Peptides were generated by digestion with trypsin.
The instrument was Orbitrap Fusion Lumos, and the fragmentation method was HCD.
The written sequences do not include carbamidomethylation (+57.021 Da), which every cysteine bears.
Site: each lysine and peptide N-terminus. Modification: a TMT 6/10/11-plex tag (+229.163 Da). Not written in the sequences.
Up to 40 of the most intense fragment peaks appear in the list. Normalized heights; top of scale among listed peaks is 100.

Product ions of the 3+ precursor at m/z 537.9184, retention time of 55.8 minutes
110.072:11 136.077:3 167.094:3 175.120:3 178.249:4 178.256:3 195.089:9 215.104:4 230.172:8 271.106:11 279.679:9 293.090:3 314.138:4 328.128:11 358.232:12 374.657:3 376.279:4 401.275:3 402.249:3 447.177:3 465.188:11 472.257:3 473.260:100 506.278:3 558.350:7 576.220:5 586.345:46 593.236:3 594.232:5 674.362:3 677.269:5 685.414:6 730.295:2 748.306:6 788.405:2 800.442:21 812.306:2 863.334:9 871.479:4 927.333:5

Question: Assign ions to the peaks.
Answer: y2 +HD 271.106; y3 +G 328.128; y4 +H 465.188; y5 +E 594.232; y7 +AM(+15.99) 812.306; y8 +D 927.333; b1 +Q 358.232; b2 +D 473.260; b3 +I 586.345; b4 +V 685.414; b5 +D 800.442; b6 +A 871.479; y4-H2O 447.177; y5-H2O 576.220; y6-CH4SO 677.269; y7-CH4SO 748.306; y8-CH4SO 863.334; a3 558.350; internal HG-CO 167.094; internal HG 195.089; internal VD 215.104; immonium H 110.072; cleaved tag 230.172

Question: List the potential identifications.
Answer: QDIVDAM(+15.99)EHGHD
Probability correct: 99%

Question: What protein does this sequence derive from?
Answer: Adenylate kinase (adk, B8G1Y7), residues 206 to 217.

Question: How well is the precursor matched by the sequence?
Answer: The calculated m/z equals 537.9139; accordingly, the error equals +8.4 ppm.

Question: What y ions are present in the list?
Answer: y2, y3, y4, y5, y7 and y8.

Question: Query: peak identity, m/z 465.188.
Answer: The ion at m/z 465.188 is y4, corresponding to the last 4 residues (HGHD), charge 1+.